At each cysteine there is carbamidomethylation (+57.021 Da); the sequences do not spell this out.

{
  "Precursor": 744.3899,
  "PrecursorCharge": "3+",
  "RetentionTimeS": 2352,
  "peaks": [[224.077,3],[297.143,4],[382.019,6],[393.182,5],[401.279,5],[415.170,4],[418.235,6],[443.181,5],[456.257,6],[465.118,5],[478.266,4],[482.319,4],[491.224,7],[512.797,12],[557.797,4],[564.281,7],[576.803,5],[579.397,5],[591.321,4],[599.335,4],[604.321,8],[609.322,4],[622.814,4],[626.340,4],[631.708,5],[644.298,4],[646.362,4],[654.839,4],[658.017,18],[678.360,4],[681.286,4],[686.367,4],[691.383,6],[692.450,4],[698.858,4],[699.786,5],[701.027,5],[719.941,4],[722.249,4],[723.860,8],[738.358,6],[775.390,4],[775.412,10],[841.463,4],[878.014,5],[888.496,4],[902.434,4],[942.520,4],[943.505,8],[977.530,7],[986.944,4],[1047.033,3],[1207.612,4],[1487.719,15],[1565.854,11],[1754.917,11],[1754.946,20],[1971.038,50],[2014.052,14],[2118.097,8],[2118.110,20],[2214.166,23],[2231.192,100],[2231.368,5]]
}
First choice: LFSESTEKIGDLKHDLAEAK, fairly high
PTMs: none
Chemical formula: C98H159N25O34
Precursor error: -0.1 ppm
Matched intensity: 42%
Bond coverage: 8 of 19
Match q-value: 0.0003
Neutral mass: 2230.148 Da
Order not fixed by the main ion series: S3-E4, T6-D11, K13-L16, A17-E18, A19-K20
Fragment matches:
418.24	y4
456.26	y8 2+
512.80	y9 2+
564.28	b5
646.36	y12-H2O 2+
775.41	y14-NH3 2+
1207.61	b11
1754.92	y16
1971.04	y18
2014.05	b18
2118.10	y19
2231.19	precursor

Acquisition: Organism of origin: Arabidopsis thaliana. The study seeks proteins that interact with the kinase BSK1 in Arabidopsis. Sample conditions: material: seedlings; time: 10 days; extract: anti-GFP immunoprecipitation. Digestion: trypsin. These are CID spectra acquired on timsTOF Pro.